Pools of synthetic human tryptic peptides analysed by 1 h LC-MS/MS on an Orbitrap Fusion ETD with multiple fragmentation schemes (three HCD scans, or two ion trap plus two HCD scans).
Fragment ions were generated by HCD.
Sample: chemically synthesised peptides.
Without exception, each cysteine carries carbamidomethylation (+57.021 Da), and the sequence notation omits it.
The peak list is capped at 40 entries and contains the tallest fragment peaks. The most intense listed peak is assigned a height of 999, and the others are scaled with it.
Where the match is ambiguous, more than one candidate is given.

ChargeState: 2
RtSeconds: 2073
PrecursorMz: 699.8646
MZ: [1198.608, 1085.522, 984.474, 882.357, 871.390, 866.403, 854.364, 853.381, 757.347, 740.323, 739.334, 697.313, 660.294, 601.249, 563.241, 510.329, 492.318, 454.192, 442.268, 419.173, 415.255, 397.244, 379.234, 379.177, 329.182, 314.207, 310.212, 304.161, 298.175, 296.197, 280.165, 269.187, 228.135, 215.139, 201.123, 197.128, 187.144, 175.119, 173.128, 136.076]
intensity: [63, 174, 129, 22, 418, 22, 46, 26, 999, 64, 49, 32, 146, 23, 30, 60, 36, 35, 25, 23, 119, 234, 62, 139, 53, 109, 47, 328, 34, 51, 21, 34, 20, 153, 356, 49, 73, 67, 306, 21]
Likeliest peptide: TVITLNPPSGDER
Estimated confidence: high, 99%
Calculated monoisotopic mass: 1397.7151 Da; Matched intensity: 92%; Observed mass: 1397.715 Da; Order not shown by the fragments: T1-V2, S9-D11
Fragment assignments: y1 +R at 175.12 | y2 +E at 304.16 | y5 +SGD at 563.24 | y6 +P at 660.29 | y7 +P at 757.35 | y7(2+) at 379.18 | y8 +N at 871.39 | y9 +L at 984.47 | y10 +T at 1085.52 | y11 +I at 1198.61 | b2 +TV at 201.12 | b3 +I at 314.21 | b4 +T at 415.26 | y7-18 at 739.33 | y7-17 at 740.32 | y8-18 at 853.38 | y8-17 at 854.36 | b3-18 at 296.20 | b4-18 at 397.24 | b5-18 at 510.33 | a2 at 173.13 | IT-28 internal at 187.14 | IT-18 internal at 197.13 | IT internal at 215.14 | LN internal at 228.14 | TLN internal at 329.18 | ITLN internal at 442.27 | PPSGD internal at 454.19